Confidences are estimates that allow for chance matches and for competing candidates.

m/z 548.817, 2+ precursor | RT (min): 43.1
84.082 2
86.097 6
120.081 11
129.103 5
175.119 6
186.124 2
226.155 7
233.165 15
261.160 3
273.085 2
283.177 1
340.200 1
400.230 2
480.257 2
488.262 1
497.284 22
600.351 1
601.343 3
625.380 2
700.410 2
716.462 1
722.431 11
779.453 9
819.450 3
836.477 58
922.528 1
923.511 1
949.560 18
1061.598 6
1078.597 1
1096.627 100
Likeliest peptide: FLGGPKPPQR
Reliability: 99%
Calculated mass: 1095.6189 Da; Matched intensity: 91%; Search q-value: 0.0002; From protein: Cathepsin B (CTSB, P07858); Residues: 62-71; Protein's organism: Homo sapiens; Order taken from the database: P8-Q9
Peaks accounted for: prec at 1096.627; y8 at 836.477; y4 at 497.284; y9 at 949.560; a2 at 233.165; y6 at 722.431; immonium F at 120.081; y7 at 779.453; int. PK at 226.155; y1 at 175.119; immonium L/I at 86.097; b2 at 261.160; y8-NH3 at 819.450; y4-NH3 at 480.257; immonium K-NH3 at 84.082; y3 at 400.230; y5 at 625.380; int. GPK at 283.177; b7-H2O++ at 340.200; b6 at 600.351

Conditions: Species sampled: Homo sapiens. Recorded for this sample: extract: MHC class I immunoprecipitated peptides. Protease: none. Acquisition was done on orbitrap.